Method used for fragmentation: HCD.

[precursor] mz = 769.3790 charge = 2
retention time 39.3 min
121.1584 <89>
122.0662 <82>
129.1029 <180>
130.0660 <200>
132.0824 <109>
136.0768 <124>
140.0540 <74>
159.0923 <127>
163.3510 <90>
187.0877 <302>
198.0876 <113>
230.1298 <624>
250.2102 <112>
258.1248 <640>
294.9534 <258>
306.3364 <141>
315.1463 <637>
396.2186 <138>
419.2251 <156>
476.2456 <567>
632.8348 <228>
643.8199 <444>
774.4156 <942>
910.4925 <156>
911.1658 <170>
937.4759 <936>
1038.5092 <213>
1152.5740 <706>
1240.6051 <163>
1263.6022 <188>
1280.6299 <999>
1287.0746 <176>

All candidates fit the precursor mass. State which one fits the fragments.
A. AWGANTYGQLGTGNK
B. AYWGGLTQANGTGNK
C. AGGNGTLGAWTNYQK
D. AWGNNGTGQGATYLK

A, i.e. AWGANTYGQLGTGNK. b and y ion matches: 9 for A, 2 for B, 0 for C and 4 for D.

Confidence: near certain
Identified fragments: 419.2251 [y4], 476.2456 [y5 +G], 774.4156 [y8 +GQL], 937.4759 [y9 +Y], 1038.5092 [y10 +T], 1152.5740 [y11 +N], 1280.6299 [y13 +GA], 258.1248 [b2 +AW], 315.1463 [b3 +G], 129.1029 [y1-H2O], 1263.6022 [y13-NH3], 230.1298 [a2], 136.0768 [Imm-Y], 159.0923 [Imm-W]